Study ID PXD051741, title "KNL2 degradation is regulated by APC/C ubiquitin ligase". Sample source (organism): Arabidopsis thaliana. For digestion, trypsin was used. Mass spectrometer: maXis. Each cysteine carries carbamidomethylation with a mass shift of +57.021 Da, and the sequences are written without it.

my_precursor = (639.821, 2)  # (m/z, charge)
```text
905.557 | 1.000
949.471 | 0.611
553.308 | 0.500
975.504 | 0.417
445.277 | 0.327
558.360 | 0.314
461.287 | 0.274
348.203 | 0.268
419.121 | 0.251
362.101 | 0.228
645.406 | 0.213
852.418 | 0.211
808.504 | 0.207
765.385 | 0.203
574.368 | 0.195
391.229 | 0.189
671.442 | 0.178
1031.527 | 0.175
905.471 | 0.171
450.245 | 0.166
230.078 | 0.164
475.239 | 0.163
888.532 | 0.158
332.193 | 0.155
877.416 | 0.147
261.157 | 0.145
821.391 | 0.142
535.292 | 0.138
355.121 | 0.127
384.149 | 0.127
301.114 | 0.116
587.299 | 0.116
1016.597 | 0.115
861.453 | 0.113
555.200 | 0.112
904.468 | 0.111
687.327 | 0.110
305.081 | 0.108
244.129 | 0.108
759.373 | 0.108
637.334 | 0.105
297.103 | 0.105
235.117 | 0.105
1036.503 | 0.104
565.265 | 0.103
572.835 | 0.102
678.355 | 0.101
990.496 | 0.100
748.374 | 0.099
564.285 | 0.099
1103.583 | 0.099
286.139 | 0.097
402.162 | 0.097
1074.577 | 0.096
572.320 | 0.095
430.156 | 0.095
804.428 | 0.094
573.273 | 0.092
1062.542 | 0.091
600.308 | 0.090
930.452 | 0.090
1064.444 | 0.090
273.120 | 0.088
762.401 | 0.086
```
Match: LSEPSSLDFQR, probability 99%
Mods: none
Explained intensity: 13%
Backbone bonds with an ion: 5 of 10
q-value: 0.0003
Stretches of unproven order: L1-E3, L7-D8, F9-R11
Fragment ions: 949.47: y(8) | 852.42: y(7) | 765.39: y(6) | 450.25: y(3) | 475.24: y(8)++ | 678.36: y(5)